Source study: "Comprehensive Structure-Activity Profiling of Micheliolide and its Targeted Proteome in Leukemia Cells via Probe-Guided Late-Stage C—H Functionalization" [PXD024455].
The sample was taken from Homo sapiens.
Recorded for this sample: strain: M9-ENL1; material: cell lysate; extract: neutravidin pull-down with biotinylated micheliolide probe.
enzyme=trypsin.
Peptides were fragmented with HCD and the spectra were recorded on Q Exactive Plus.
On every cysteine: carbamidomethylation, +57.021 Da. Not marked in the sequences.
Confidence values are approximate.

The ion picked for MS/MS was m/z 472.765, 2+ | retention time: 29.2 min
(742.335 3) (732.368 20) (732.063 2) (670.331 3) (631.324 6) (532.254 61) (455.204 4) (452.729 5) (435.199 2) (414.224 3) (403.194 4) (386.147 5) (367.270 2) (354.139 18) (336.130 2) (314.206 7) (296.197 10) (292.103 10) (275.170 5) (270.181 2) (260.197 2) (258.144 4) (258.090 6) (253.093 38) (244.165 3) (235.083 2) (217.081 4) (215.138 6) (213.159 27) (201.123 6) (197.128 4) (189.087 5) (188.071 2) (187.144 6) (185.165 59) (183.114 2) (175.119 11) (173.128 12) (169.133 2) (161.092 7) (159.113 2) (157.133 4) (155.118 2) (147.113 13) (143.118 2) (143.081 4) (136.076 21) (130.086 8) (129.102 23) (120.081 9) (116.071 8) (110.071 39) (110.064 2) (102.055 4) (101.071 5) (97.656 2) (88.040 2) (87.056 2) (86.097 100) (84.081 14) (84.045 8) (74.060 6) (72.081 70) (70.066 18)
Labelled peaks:
- 70.066: immonium P
- 72.081: immonium V
- 74.060: immonium T
- 84.045: immonium Q-NH3
- 84.081: immonium K-NH3
- 86.097: immonium L/I
- 101.071: immonium Q
- 129.102: y1-H2O
- 130.086: y1-NH3
- 147.113: y1
- 169.133: int(VP-CO)
- 173.128: int(TV-CO)
- 183.114: int(TV-H2O)
- 185.165: a2
- 187.144: int(LT-CO)
- 197.128: int(VP)
- 201.123: int(TV)
- 213.159: b2
- 215.138: int(LT)
- 258.090: int(PC)
- 258.144: y2-NH3
- 275.170: y2
- 296.197: b3-H2O
- 314.206: b3
- 386.147: int(PCQ)
- 414.224: y7-H2O^2
- 435.199: y3
- 532.254: y4
- 631.324: y5
- 732.368: y6
Candidates:
1) VLTVPCQK - high
Mods: only the fixed ones | Elemental formula: C41H73N11O12S | Calculated monoisotopic mass: 943.5161 Da | Intensity explained: 69% | Backbone bonds with an ion: 6 of 7 | From protein: Tyrosine-protein kinase SYK (SYK, P43405) | Protein's organism: Homo sapiens